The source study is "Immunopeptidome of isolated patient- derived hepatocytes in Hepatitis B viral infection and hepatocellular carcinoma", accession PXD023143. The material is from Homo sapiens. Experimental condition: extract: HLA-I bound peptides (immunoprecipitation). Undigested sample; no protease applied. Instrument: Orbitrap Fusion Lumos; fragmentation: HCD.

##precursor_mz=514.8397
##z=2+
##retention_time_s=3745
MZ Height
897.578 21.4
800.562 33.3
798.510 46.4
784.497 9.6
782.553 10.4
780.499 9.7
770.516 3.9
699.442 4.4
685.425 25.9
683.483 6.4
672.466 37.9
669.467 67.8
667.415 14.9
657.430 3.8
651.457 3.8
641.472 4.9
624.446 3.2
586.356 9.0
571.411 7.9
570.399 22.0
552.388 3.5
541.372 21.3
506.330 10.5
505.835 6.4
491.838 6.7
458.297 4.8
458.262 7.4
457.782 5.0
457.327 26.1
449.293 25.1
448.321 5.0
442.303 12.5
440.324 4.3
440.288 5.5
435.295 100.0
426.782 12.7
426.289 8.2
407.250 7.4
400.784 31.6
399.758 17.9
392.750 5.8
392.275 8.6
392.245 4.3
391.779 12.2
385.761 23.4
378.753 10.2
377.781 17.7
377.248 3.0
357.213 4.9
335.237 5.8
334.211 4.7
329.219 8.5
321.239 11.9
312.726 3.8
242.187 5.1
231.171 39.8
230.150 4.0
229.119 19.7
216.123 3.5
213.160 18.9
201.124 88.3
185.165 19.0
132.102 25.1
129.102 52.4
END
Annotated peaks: 132.102: y1 | 231.171: y2 | 672.466: y6 | 800.562: y7 | 400.784: y7++ | 457.327: y8++ | 229.119: b2 | 357.213: b3 | 458.262: b4 | 586.356: b5 | 685.425: b6 | 798.510: b7 | 399.758: b7++ | 897.578: b8 | 449.293: b8++ | 213.160: y2-H2O | 782.553: y7-H2O | 391.779: y7-H2O++ | 392.275: y7-NH3++ | 448.321: y8-H2O++ | 667.415: b6-H2O | 334.211: b6-H2O++ | 780.499: b7-H2O | 440.288: b8-H2O++ | 201.124: a2 | 329.219: a3 | 657.430: a6 | 770.516: a7 | 505.835: precursor-H2O++ | 506.330: precursor-NH3++ | 230.150: internal-KT | 242.187: internal-LK | 440.324: internal-KVLV | 442.303: internal-TKVL
Assignment: DLKTKVLVL - secure, 99%
Calculated monoisotopic mass: 1027.6641 Da
Matched intensity: 57%
Bonds covered: 8 of 8
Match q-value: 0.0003
Taxon: Homo sapiens
Observed mass: 1027.665 Da
Stretches of unproven order: none